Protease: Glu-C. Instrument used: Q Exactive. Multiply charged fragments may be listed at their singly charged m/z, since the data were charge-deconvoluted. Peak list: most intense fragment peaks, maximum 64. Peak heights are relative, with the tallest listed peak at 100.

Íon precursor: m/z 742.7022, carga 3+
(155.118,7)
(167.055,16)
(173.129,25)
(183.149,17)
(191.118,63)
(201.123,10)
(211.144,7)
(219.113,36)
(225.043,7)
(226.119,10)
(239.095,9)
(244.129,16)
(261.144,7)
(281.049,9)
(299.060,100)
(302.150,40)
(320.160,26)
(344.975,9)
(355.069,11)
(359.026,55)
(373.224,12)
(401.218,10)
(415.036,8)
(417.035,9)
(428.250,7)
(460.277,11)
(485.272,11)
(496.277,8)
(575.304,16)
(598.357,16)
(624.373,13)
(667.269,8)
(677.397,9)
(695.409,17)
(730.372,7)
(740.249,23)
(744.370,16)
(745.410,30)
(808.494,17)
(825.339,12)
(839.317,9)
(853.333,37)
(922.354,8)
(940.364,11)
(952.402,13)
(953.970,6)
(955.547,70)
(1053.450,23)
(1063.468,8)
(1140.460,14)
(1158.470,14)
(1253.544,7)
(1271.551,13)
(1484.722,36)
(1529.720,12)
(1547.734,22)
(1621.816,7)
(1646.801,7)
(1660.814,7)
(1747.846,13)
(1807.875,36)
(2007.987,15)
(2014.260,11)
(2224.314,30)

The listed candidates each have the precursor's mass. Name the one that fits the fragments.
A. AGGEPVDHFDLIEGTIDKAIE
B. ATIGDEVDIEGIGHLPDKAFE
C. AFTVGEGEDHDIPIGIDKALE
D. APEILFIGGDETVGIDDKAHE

Best fit: C

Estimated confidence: near certain, 99%
Explained peaks:
261.14: y2
460.28: y4
575.30: y5
745.41: y7
955.55: y9
1621.82: y15
1807.88: y17
953.97: y18^2+
2007.99: y19
219.11: b2
320.16: b3
1158.47: b11
1271.55: b12
302.15: b3-18
401.22: b4-18
1140.46: b11-18
1253.54: b12-18
191.12: a2
428.25: int(IDKA)
496.28: int(PIGID)
624.37: int(PIGIDK)